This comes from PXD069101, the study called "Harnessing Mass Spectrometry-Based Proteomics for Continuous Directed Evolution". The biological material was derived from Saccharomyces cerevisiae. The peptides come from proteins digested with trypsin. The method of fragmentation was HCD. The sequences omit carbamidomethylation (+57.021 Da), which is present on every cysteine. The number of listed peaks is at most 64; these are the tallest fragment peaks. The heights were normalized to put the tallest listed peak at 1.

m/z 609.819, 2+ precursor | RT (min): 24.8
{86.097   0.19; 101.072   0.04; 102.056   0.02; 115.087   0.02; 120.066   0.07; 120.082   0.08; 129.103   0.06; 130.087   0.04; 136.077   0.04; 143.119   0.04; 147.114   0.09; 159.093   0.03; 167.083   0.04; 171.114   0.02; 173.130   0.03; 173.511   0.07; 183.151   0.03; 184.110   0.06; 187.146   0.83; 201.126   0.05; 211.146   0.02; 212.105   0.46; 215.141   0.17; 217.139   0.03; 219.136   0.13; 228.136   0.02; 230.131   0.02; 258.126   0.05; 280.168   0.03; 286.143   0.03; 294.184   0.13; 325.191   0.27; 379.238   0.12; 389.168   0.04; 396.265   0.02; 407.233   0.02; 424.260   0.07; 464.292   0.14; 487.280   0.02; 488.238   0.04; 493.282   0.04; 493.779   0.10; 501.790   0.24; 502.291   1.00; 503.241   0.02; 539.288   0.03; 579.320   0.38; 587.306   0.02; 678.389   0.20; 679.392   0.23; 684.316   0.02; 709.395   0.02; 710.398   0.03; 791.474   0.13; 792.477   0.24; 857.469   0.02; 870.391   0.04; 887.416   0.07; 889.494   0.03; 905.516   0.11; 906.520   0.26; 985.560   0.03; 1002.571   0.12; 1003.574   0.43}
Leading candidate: WAMVVENGIVT (fairly confident, 90%)
Mods: none
Chemical formula: C55H87N13O16S
Explained intensity: 10%
Bond coverage: 7 of 10
Organism: Saccharomyces cerevisiae
Precursor neutral mass: 1217.623 Da
Cleavage: one end was not made by the enzyme
Order taken from the database: W1-A2, E6-G8
Labelled peaks:
- 120.07: y1+
- 219.14: y2+
- 258.13: b2+
- 389.17: b3+
- 488.24: b4+
- 587.31: b5+
- 887.42: b8+
- 102.06: y1-H2O+
- 201.13: y2-H2O+
- 870.39: b8-NH3+
- 230.13: a2+
- 86.10: immonium L/I
- 159.09: immonium W